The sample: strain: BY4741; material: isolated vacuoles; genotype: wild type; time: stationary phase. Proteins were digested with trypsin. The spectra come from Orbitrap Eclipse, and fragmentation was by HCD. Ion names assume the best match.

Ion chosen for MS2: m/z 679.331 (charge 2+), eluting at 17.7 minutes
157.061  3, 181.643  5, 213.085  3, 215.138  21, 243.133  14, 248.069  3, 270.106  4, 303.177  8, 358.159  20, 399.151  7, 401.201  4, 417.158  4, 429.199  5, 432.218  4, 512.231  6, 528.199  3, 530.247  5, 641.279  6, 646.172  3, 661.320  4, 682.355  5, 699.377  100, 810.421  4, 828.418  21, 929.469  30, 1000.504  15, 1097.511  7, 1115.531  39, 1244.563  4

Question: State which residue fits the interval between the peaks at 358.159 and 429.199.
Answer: They sit 71.040 apart, and that matches alanine (A) (residue mass 71.037).

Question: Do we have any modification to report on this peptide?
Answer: None to report.

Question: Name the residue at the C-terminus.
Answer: Arginine, R.

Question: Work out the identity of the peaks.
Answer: 303.177 = y2, 432.218 = y3, 699.377 = y6, 828.418 = y7, 929.469 = y8, 1000.504 = y9, 1115.531 = y10, 1244.563 = y11, 243.133 = b2, 358.159 = b3, 429.199 = b4, 530.247 = b5, 682.355 = y6-NH3, 1097.511 = y10-H2O, 512.231 = b5-H2O, 641.279 = b6-H2O, 215.138 = a2, 401.201 = a4, 417.158 = internal EDAT

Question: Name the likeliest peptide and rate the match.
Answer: LEDATEPAVEQR [99%]

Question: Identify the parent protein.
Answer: Vacuole transporter chaperone complex subunit 5 (VTC5, P38966), residues 202 to 213.

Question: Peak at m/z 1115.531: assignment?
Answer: The signal at m/z 1115.531 is annotated y10: the last 10 residues (DATEPAVEQR), charge 1+.